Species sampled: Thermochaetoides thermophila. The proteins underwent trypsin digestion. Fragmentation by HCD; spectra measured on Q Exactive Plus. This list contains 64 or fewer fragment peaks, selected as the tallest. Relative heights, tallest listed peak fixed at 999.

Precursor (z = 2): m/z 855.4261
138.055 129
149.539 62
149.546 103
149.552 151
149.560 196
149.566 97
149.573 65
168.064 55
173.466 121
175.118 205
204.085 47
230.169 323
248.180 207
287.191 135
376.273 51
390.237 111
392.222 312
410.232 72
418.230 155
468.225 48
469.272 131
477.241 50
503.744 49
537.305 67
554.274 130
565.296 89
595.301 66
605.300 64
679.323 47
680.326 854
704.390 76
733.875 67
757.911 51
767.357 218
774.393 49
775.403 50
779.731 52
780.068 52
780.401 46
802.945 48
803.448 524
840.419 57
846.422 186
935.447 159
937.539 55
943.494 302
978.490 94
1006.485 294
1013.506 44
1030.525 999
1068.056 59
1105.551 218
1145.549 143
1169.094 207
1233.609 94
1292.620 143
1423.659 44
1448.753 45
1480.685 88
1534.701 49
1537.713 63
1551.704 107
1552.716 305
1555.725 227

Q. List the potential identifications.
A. (tmt)-GMFDSPAAVQQSSR
Confidence: 99%
Other contenders: none

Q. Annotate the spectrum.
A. 175.118 (y_1+), 230.169 (intact tag), 287.191 (b_1+), 390.237 (a_2+), 418.230 (b_2+), 477.241 (y_4+), 537.305 (a_3+), 565.296 (b_3+), 605.300 (y_5+), 680.326 (b_4+), 767.357 (b_5+), 775.403 (y_7+), 846.422 (precursor-H2O++), 935.447 (b_7+), 943.494 (y_9+), 978.490 (a_8+), 1006.485 (b_8+), 1013.506 (y_10-NH3+), 1030.525 (y_10+), 1105.551 (b_9+), 1145.549 (y_11+), 1233.609 (b_10+), 1292.620 (y_12+), 1423.659 (y_13+)

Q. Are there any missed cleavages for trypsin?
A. None were missed.

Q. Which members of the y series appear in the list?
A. y1, y4, y5, y7, y9, y10, y11, y12 and y13.